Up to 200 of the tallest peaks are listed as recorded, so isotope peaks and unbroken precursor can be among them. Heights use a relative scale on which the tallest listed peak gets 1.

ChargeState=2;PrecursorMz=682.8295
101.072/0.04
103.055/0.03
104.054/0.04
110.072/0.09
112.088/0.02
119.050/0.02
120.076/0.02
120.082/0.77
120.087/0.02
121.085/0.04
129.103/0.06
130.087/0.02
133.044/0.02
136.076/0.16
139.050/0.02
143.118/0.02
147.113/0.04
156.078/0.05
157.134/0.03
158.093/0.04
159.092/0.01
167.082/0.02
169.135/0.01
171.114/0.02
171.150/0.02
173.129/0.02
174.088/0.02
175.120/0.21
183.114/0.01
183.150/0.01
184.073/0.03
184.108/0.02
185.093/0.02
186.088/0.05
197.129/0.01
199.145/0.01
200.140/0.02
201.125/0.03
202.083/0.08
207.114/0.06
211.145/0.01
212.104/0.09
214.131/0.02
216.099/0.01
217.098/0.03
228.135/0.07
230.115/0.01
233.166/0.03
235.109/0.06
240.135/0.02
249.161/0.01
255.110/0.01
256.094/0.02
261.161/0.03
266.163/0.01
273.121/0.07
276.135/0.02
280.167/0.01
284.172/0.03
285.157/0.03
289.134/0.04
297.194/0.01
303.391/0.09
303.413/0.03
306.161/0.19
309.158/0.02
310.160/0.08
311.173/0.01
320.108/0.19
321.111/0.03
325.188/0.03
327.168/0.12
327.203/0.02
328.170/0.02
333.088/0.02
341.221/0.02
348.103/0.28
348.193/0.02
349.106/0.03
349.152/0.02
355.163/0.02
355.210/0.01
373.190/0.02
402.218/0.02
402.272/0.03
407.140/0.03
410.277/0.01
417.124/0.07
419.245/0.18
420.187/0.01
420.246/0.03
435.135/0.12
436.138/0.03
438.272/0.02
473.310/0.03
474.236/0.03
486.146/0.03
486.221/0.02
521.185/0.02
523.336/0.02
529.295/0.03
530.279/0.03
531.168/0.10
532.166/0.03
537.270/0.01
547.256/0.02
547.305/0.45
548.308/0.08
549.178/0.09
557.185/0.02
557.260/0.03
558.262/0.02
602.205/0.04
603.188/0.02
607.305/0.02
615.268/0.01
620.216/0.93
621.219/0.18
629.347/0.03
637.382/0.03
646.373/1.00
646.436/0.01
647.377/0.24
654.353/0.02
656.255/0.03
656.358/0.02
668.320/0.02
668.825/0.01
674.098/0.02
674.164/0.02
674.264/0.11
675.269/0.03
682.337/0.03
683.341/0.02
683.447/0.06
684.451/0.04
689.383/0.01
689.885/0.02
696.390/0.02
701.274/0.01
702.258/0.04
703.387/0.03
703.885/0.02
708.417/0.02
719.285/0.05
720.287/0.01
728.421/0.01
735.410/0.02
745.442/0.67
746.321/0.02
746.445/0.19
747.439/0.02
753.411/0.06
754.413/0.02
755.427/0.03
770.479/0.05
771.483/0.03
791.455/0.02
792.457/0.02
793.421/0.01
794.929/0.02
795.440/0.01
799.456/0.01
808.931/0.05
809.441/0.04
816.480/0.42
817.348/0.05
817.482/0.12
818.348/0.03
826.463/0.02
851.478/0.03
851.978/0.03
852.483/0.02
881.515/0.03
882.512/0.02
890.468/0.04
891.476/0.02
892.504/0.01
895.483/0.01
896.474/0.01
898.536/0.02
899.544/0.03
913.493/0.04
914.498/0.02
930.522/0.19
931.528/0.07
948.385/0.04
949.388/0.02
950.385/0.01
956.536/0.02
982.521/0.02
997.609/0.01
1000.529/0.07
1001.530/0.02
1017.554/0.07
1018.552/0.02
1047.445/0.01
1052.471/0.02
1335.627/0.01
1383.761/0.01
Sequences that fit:
  C(pyrocam)GFSNAVVQIMR [medium]
Observed mass: 1363.644 Da
Fragment matches:
| m/z | ion |
|---|---|
| 101.072 | Imm-Q |
| 104.054 | Imm-M |
| 112.088 | Imm-R-NH3 |
| 120.082 | Imm-F |
| 121.085 | Imm-F iso1 |
| 143.118 | int AV-CO |
| 158.093 | y1-NH3 |
| 171.114 | int AV |
| 171.150 | int VV-CO |
| 174.088 | int SN-CO |
| 175.120 | y1 |
| 184.073 | int SN-H2O |
| 186.088 | int NA |
| 199.145 | int VV |
| 200.140 | int VQ-CO |
| 202.083 | int SN |
| 207.114 | int FS-CO |
| 217.098 | int FS-H2O |
| 228.135 | int VQ |
| 235.109 | int FS |
| 255.110 | int SNA-H2O |
| 273.121 | int SNA |
| 285.157 | int NAV |
| 289.134 | y2-NH3 |
| 306.161 | y2 |
| 320.108 | a3 |
| 321.111 | a3 iso1 |
| 327.203 | int VVQ |
| 341.221 | int VQI |
| 348.103 | b3 |
| 349.106 | b3 iso1 |
| 349.152 | int FSN |
| 373.190 | int QIM |
| 402.218 | y3-NH3 |
| 407.140 | a4 |
| 417.124 | b4-H2O |
| 419.245 | y3 |
| 420.187 | int FSNA |
| 420.246 | y3 iso1 |
| 435.135 | b4 |
| 436.138 | b4 iso1 |
| 521.185 | a5 |
| 529.295 | y4-H2O |
| 530.279 | y4-NH3 |
| 531.168 | b5-H2O |
| 532.166 | b5-H2O iso1 |
| 547.305 | y4 |
| 548.308 | y4 iso1 |
| 549.178 | b5 |
| 602.205 | b6-H2O |
| 603.188 | b6-NH3 |
| 620.216 | b6 |
| 621.219 | b6 iso1 |
| 629.347 | y5-NH3 |
| 646.373 | y5 |
| 647.377 | y5 iso1 |
| 701.274 | b7-H2O |
| 702.258 | b7-NH3 |
| 719.285 | b7 |
| 720.287 | b7 iso1 |
| 728.421 | y6-NH3 |
| 745.442 | y6 |
| 746.445 | y6 iso1 |
| 799.456 | y7-NH3 |
| 816.480 | y7 |
| 817.482 | y7 iso1 |
| 913.493 | y8-NH3 |
| 914.498 | y8-NH3 iso1 |
| 930.522 | y8 |
| 931.528 | y8 iso1 |
| 1000.529 | y9-NH3 |
| 1001.530 | y9-NH3 iso1 |
| 1017.554 | y9 |
| 1018.552 | y9 iso1 |

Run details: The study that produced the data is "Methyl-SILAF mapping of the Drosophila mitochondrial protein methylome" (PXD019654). The sample under study is from Drosophila melanogaster. Proteins were digested with trypsin. Peptide fragmentation: HCD.